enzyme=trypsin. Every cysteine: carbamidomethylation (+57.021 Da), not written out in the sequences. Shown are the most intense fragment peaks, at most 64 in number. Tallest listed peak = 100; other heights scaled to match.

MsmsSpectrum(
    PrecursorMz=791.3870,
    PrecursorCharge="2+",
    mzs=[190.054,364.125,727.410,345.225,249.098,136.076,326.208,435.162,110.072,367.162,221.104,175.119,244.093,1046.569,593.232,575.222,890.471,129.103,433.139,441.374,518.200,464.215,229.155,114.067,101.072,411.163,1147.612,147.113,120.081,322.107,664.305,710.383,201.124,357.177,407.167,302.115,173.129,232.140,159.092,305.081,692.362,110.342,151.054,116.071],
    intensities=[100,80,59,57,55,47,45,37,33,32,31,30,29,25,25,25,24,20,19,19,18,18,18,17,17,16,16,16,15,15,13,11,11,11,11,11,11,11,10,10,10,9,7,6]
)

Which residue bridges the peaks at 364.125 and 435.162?
The residue matching the gap of 71.037 is alanine (A), residue mass 71.037.

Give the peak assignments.
mz,ion
175.119,y1 +R
232.140,y2 +G
345.225,y3 +I
727.410,y7
890.471,y8 +Y
1046.569,y10 +GV
1147.612,y11 +T
249.098,b2 +[Gln->pyro-Glu]-QH
364.125,b3 +D
435.162,b4 +A
593.232,b6 +TG
710.383,y7-NH3
518.200,b5-H2O
575.222,b6-H2O
221.104,a2
407.167,a4
101.072,imm. Q
110.072,imm. H
136.076,imm. Y

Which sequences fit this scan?
* [Gln->pyro-Glu]-QHDATGVYPGIDIGR	99%